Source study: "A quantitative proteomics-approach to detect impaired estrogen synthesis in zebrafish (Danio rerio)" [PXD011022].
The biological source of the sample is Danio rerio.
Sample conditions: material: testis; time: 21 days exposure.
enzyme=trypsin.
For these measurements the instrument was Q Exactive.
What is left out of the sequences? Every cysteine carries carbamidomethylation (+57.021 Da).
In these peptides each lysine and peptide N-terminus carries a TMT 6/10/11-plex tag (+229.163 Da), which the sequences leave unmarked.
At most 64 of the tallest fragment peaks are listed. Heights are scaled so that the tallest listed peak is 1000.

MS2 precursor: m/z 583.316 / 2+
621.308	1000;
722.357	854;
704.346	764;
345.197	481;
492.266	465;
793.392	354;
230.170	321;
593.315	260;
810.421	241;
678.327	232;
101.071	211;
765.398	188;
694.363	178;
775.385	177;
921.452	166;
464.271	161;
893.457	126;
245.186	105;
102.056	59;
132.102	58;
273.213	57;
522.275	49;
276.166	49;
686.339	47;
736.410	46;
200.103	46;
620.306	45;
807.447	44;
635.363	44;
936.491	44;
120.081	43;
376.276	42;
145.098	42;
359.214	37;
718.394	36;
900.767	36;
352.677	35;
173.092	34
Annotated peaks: 132.102 -> y(1) +L, 245.186 -> y(2) +L, 345.197 -> b(1) +D, 492.266 -> b(2) +F, 621.308 -> b(3) +E, 722.357 -> b(4) +T, 793.392 -> b(5) +A, 921.452 -> b(6) +Q, 704.346 -> b(4)-H2O, 775.385 -> b(5)-H2O, 464.271 -> a(2), 593.315 -> a(3), 694.363 -> a(4), 765.398 -> a(5), 893.457 -> a(6), 145.098 -> int(TA-CO), 173.092 -> int(TA), 200.103 -> int(AQ), 101.071 -> Imm-Q, 102.056 -> Imm-E, 120.081 -> Imm-F, 230.170 -> whole tag
Assignment: DFETAQLL (near certain)
Elemental formula: C50[13C]4H85N10[15N]O17 | Monoisotopic mass: 1164.6229 Da | Share of listed intensity explained: 85% | Bond coverage: 7 of 7 | Cleavage: one end was not made by the enzyme | Order not fixed by the main ion series: none